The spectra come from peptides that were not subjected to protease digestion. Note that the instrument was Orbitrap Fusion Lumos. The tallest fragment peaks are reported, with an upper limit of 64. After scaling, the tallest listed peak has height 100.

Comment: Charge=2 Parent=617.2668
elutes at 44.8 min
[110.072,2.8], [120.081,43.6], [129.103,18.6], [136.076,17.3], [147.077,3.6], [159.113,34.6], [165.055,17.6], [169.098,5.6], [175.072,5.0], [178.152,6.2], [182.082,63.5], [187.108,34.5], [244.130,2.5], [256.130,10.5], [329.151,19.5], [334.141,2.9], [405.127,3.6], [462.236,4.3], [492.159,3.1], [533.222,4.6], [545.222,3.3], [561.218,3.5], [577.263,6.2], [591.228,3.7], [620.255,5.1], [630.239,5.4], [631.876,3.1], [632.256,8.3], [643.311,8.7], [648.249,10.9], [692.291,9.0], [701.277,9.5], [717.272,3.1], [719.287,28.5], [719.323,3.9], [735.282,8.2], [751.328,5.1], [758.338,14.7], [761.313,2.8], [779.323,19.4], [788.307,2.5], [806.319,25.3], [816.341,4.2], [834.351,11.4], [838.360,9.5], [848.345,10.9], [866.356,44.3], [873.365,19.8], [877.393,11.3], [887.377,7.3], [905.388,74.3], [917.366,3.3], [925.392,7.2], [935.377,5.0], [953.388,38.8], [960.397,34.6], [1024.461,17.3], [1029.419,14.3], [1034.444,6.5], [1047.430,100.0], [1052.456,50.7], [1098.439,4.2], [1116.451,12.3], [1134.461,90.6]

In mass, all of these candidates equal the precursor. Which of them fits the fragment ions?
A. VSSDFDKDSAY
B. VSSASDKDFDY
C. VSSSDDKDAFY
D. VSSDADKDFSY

VSSSDDKDAFY, listed as C.

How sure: 99%
Peak identities:
Imm-F 120.08
Imm-Y 136.08
internal SS-CO 147.08
a2+ 159.11
b2-H2O+ 169.10
internal SS 175.07
y1+ 182.08
b2+ 187.11
internal DK 244.13
b3-H2O+ 256.13
y2+ 329.15
internal DAF 334.14
internal SSDD 405.13
internal KDAF 462.24
b6+ 591.23
y5+ 643.31
b7+ 719.32
y6+ 758.34
b8-H2O+ 816.34
b8+ 834.35
y7+ 873.37
a9+ 877.39
b9-H2O+ 887.38
b9+ 905.39
y8+ 960.40
a10+ 1024.46
y9-H2O+ 1029.42
b10-H2O+ 1034.44
y9+ 1047.43
b10+ 1052.46
y10-H2O+ 1116.45
y10+ 1134.46